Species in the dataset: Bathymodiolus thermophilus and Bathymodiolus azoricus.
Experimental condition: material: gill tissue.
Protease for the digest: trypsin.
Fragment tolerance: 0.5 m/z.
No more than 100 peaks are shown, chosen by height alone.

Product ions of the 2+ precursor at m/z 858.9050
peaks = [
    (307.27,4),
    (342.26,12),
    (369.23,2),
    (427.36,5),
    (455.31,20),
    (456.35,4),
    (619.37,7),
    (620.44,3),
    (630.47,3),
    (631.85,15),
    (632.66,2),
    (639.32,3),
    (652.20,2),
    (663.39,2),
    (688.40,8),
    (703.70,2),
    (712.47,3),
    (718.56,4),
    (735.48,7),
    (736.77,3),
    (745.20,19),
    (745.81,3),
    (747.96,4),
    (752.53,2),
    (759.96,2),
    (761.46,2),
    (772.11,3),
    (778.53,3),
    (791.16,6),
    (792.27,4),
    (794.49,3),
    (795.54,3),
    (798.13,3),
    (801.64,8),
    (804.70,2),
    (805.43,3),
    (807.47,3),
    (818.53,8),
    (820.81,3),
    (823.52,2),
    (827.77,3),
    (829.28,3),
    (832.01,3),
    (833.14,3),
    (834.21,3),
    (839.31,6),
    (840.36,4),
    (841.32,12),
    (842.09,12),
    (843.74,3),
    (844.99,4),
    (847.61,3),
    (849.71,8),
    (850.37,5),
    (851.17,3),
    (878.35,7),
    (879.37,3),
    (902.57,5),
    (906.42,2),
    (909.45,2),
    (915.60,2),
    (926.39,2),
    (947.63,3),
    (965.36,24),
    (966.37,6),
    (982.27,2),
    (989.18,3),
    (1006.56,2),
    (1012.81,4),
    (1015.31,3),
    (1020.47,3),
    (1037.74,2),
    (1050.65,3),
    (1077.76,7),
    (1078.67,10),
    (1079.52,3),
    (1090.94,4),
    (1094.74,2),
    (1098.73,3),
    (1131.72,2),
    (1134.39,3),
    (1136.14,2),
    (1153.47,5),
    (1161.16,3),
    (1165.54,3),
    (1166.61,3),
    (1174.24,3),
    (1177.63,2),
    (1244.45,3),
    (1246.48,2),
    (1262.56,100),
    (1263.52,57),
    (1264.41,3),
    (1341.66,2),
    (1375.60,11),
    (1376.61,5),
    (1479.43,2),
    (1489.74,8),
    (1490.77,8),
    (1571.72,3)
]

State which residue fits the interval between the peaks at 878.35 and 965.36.
The match is serine (S): gap 87.01, residue mass 87.03.

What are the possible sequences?
NINLPSLSSGDNQDDK
Confidence: very high
Competing matches: -

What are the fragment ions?
619.37 -> y(5); 878.35 -> y(8); 965.36 -> y(9); 1078.67 -> y(10); 1165.54 -> y(11); 1262.56 -> y(12); 631.85 -> y(12)^2; 1375.60 -> y(13); 688.40 -> y(13)^2; 1489.74 -> y(14); 745.20 -> y(14)^2; 342.26 -> b(3); 455.31 -> b(4); 639.32 -> b(6); 752.53 -> b(7); 926.39 -> b(9); 735.48 -> b(7)-NH3; 909.45 -> b(9)-NH3; 427.36 -> a(4); 456.35 -> b(4) M+1; 620.44 -> y(5) M+1; 879.37 -> y(8) M+1; 1079.52 -> y(10) M+1; 1263.52 -> y(12) M+1; 1376.61 -> y(13) M+1; 1490.77 -> y(14) M+1

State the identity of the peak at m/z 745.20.
m/z 745.20 is assigned as y(14)^2, that is, the last 14 residues (NLPSLSSGDNQDDK), charge 2+.

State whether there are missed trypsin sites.
Missed cleavages: none.

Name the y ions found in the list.
y5, y8, y9, y10, y11, y12, y13 and y14.

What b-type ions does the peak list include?
b3, b4, b6, b7 and b9.